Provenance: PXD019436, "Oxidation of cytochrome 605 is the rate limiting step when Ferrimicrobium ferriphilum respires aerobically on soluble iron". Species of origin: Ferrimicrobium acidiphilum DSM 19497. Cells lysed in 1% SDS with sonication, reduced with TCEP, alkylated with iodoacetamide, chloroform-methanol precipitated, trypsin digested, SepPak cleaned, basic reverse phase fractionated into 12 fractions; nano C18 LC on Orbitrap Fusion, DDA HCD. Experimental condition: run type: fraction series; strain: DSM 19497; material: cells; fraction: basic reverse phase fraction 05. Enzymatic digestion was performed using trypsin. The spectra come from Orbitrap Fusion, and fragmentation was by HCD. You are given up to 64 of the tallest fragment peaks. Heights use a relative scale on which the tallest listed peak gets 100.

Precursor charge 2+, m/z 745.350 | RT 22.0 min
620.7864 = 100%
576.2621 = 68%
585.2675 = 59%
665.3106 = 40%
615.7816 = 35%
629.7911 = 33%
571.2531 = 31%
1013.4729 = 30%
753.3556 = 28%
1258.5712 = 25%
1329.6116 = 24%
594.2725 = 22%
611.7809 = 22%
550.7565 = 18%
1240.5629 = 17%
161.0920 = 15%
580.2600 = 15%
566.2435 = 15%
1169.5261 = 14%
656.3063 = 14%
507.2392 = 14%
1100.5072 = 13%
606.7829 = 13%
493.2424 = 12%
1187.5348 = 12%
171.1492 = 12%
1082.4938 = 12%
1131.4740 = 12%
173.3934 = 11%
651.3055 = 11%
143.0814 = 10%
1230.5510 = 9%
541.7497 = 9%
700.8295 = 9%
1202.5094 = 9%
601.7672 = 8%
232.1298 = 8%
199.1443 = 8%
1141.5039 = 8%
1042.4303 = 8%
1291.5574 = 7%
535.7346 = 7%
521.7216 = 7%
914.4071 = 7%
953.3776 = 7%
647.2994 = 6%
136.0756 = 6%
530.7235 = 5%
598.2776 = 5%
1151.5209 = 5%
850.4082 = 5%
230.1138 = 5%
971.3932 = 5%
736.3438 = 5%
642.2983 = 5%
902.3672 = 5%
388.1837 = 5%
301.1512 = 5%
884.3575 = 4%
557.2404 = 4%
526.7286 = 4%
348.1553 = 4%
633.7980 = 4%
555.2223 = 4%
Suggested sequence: VVGSAHSDPYSSAAAA - secure, 99%
Mods: none
Formula: C63H96N18O24
Matched intensity: 61%
Backbone bonds with an ion: 9 of 15
Protein: Citrate synthase (aarA, A0A0D8FWD8)
Location: 239-254
Organism: Ferrimicrobium acidiphilum
Observed mass: 1488.685 Da
Fragment annotation: 620.7864 (b13-H2O++), 585.2675 (b12-H2O++), 665.3106 (b14++), 629.7911 (b13++), 1013.4729 (b10), 753.3556 (b8), 1258.5712 (b13), 1329.6116 (b14), 594.2725 (b12++), 550.7565 (b11++), 1240.5629 (b13-H2O), 161.0920 (y2), 1169.5261 (b12-H2O), 656.3063 (b14-H2O++), 507.2392 (b10++), 1100.5072 (b11), 1187.5348 (b12), 171.1492 (a2), 1082.4938 (b11-H2O), 143.0814 (y2-H2O), 541.7497 (b11-H2O++), 700.8295 (b15++), 232.1298 (y3), 199.1443 (b2), 1291.5574 (y14), 136.0756 (Imm-Y), 850.4082 (b9), 230.1138 (internal-SAA), 736.3438 (precursor-H2O++), 301.1512 (internal-SAAA), 348.1553 (internal-PYS)